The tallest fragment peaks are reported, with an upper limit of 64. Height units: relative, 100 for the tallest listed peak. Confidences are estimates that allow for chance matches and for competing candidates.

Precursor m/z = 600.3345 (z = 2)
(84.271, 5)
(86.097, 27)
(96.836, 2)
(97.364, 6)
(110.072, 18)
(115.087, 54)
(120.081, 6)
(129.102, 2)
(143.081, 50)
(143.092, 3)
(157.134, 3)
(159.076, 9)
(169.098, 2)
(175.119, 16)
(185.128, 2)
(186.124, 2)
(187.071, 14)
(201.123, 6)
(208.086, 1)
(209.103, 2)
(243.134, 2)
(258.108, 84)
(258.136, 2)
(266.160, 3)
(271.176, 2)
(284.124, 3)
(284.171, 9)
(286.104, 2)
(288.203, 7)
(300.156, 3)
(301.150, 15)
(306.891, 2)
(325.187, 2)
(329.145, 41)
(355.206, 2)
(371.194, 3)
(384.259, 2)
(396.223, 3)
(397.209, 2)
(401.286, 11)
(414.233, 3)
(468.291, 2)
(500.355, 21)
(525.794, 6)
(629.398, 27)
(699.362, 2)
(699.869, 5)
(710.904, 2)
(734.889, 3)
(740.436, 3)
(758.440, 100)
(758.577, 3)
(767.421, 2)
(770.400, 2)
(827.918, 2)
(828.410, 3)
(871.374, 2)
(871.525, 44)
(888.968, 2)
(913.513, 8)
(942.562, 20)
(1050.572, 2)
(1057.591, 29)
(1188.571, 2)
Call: AADAIEEVILR - very high
Elemental formula: C52H90N14O18 | Theoretical neutral mass: 1198.6558 Da | Mass error: -1.1 ppm | Intensity explained: 82% | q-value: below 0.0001 | Protein's organism: Paracoccus denitrificans | Observed mass: 1198.654 Da | Residues whose order the peaks leave open: none
Interpreted peaks: 175.12 (y1), 288.20 (y2), 401.29 (y3), 500.36 (y4), 629.40 (y5), 758.44 (y6), 871.53 (y7), 942.56 (y8), 1057.59 (y9), 143.08 (b2), 258.11 (b3), 329.15 (b4), 271.18 (y2-NH3), 384.26 (y3-NH3), 740.44 (y6-H2O), 115.09 (a2), 301.15 (a4), 157.13 (internal AI-CO), 159.08 (internal AD-CO), 185.13 (internal AI), 187.07 (internal AD), 243.13 (internal IE), 300.16 (internal DAI), 371.19 (internal ADAI), 86.10 (Imm-L/I)

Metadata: The sample analysed here came from Paracoccus denitrificans SD1. Recorded for this sample: material: cells. Protease used: trypsin. Acquisition details: instrument Orbitrap Exploris 480, fragmentation HCD.